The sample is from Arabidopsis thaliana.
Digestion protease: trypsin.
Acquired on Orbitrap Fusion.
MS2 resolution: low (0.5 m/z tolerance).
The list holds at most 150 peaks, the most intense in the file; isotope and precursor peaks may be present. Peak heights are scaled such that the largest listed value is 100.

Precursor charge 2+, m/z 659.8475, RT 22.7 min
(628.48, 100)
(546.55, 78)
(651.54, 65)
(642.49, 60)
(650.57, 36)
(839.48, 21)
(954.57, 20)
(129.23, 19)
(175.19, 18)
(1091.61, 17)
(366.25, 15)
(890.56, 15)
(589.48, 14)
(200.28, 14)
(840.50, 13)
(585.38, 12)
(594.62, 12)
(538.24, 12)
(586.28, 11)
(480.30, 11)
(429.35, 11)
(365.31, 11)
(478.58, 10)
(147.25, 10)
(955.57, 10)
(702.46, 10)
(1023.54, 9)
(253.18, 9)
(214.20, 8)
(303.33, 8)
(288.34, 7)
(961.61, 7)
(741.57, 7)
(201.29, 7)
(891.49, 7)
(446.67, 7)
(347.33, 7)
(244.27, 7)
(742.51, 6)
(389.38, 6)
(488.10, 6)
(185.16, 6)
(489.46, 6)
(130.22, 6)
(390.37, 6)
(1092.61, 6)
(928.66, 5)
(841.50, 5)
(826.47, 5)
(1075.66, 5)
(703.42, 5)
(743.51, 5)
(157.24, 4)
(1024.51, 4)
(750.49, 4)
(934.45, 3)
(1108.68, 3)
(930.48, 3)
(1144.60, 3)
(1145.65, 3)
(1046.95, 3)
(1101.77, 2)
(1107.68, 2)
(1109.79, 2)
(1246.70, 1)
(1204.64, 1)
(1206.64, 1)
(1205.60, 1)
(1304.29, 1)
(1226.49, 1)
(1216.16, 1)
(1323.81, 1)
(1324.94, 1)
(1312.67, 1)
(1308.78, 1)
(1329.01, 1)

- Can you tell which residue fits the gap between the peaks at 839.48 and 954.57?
  The step is 115.09; aspartate (D) has residue mass 115.03 and matches it.

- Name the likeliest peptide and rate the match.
  NIHDHLAETLR
Estimated confidence: very high, 99%
Other possibilities: -

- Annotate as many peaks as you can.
  175.19	y1
288.34	y2
389.38	y3
589.48	y5
702.46	y6
839.48	y7
954.57	y8
1091.61	y9
546.55	y9++
365.31	b3
480.30	b4
930.48	b8
1144.60	b10
157.24	y1-H2O
347.33	b3-H2O
200.28	a2
650.57	precursor-H2O++
703.42	y6 isotope
840.50	y7 isotope
955.57	y8 isotope
1092.61	y9 isotope

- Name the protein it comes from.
  Protein SIEVE ELEMENT OCCLUSION B (SEOB, Q9SS87), residues 284 to 294.

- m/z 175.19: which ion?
  For m/z 175.19, the assignment is y1: the last residue (R), charge 1+.

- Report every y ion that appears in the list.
  y1, y2, y3, y5, y6, y7, y8 and y9.

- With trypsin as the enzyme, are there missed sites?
  No missed cleavages.